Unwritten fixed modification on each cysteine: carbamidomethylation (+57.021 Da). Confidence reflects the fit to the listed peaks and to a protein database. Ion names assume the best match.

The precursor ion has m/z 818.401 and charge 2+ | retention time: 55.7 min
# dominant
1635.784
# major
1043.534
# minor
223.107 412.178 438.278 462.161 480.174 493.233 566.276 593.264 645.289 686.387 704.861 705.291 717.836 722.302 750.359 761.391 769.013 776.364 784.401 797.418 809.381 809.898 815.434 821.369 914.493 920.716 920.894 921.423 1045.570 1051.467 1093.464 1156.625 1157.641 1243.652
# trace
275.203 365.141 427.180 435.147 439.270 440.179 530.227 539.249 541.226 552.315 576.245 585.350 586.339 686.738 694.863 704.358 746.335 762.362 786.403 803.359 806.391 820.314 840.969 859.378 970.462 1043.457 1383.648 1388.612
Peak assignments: y2 +KK 275.203, y3 +Y 438.278, y4 +F 585.350, y5 +T 686.387, y6 +E 815.434, y7 +V 914.493, y8 +E 1043.534, y9 +L 1156.625, y10 +S 1243.652, y12^2 +DY 761.391, b5 480.174, b6 +L 593.264, b7 +E 722.302, b8 +V 821.369, b10 +ET 1051.467, y6-18 797.418, y11-18^2 694.863, b5-18 462.161, b8-18 803.359, precursor-18^2 809.381, precursor-17^2 809.898, internal YSLE 493.233
Peptide: GGDYSLEVETFYKK (very strong)
Modified residues: none
Formula: C75H110N16O25
Theoretical neutral mass: 1634.7828 Da
Matched intensity: 38%
Backbone bonds with an ion: 10 of 13
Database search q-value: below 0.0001
From protein: isocitrate dehydrogenase (NADP(+)) (SAMN05444388_10680, A0A1M5PWA5)
Position in protein: 571-584
Taxon: Flavobacterium johnsoniae
Neutral mass: 1634.787 Da
Order not shown by the fragments: D3-Y4

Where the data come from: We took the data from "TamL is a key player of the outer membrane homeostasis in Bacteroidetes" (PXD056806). Derived from Flavobacterium johnsoniae. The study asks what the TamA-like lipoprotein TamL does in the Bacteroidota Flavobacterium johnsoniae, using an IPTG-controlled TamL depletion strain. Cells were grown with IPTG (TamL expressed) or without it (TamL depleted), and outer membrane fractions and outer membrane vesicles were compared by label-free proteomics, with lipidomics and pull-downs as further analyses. Sample conditions: medium: CYE medium. The protein sample was treated with trypsin for digestion. Run on timsTOF Pro.